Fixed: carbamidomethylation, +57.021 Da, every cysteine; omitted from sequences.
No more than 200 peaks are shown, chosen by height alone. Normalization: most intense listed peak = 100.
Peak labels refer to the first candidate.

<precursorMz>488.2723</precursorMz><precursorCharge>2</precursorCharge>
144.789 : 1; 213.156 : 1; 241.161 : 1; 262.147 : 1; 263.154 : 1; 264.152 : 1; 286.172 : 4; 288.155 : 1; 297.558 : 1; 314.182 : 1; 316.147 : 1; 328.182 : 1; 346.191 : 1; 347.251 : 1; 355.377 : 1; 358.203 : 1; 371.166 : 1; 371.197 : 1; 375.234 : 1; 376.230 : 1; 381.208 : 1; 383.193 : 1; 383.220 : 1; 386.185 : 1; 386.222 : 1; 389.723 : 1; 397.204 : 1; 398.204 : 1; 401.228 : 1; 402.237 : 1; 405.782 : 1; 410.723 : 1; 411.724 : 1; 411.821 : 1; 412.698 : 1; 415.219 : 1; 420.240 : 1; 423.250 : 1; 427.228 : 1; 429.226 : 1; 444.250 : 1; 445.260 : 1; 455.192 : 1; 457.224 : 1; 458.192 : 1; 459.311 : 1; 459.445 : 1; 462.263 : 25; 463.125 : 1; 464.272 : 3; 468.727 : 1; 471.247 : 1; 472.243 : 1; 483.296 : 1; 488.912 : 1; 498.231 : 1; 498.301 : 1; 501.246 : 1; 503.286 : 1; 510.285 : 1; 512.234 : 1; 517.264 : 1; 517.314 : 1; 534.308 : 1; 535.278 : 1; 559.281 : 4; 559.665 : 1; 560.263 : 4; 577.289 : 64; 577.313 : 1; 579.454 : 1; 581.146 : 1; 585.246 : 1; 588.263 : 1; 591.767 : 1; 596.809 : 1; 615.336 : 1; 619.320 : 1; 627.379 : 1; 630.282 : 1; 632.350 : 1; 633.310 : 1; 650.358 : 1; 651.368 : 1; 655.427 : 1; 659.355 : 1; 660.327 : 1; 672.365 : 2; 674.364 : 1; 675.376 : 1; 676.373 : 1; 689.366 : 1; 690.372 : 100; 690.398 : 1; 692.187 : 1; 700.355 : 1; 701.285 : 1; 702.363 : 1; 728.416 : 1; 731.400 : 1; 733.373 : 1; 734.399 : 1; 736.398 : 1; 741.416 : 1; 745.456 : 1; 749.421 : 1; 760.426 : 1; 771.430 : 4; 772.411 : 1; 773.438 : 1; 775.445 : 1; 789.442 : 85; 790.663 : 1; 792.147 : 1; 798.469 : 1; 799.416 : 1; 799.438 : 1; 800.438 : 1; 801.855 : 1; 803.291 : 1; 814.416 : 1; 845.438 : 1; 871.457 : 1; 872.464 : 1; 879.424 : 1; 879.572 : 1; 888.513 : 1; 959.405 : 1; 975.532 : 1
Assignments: 262.147 [y2 +SR], 375.234 [y3 +L], 462.263 [y4 +S], 577.289 [y5 +D], 690.372 [y6 +I], 789.442 [y7 +V], 888.513 [y8 +V], 286.172 [b3 +SVV], 358.203 [y3-NH3], 444.250 [y4-H2O], 559.281 [y5-H2O], 560.263 [y5-NH3], 672.365 [y6-H2O], 771.430 [y7-H2O], 772.411 [y7-NH3], 386.222 [y7-H2O²⁺], 975.532 [p], 213.156 [internal VI], 288.155 [internal SLS], 316.147 [internal IDS], 328.182 [internal VID]
Call: SVVIDSLSR, probability 0.99
Modified residues: none | Elemental formula: C41H74N12O15 | Backbone bonds with an ion: 7 of 8 | Species: Mus musculus | Precursor neutral mass: 974.530 Da | Residues whose order the peaks leave open: S8-R9

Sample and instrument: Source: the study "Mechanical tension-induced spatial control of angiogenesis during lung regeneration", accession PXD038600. The sample was obtained from Mus musculus. The study asks how altered mechanical forces after unilateral pneumonectomy spatially control blood vessel formation during mouse lung regrowth. Extracellular matrix was isolated from proximal and peripheral lung regions of sham-operated and pneumonectomy-treated mice (three each) and profiled by proteomics. Enzyme: trypsin. Analysis was carried out on Q Exactive HF.